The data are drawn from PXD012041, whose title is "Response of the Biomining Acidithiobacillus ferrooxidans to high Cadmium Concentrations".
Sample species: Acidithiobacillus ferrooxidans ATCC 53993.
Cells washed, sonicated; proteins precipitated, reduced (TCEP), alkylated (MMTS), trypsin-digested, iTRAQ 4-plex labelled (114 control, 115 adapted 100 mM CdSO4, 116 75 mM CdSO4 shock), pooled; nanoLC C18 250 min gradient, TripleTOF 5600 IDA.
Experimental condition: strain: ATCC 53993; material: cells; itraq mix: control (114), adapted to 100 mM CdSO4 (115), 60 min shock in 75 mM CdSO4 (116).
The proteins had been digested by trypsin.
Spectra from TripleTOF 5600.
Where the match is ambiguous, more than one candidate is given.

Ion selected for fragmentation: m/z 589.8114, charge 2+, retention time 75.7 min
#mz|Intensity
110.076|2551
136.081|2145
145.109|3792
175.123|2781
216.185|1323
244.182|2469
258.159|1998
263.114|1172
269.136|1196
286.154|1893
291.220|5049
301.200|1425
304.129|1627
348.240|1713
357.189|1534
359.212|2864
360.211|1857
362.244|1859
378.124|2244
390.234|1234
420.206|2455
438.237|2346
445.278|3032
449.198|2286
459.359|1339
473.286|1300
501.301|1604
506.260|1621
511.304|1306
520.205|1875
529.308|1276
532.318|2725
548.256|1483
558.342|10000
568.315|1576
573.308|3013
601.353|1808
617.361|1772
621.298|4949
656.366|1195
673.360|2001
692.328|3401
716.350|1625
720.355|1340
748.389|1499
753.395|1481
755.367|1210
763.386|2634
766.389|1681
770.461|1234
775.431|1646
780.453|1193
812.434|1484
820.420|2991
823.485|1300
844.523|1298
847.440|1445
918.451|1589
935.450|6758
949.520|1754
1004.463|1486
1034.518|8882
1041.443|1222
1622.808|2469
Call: (+144.10)-VDFDAALQR (confidence 0.99)
PTMs: an iTRAQ 4-plex tag on the N-terminus
Monoisotopic mass: 1177.6213 Da
Intensity explained: 31%
From protein: Phosphoribosylglycinamide formyltransferase (purN, B7JBZ7)
Protein positions: 68-76
Explained peaks: tag ion (145.11), a1 (216.19), b1 (244.18), y2-NH3 (286.15), b2 (359.21), y5 (558.34), b4 (621.30), y6 (673.36), b5 (692.33), b6 (763.39), y7 (820.42), y8 (935.45)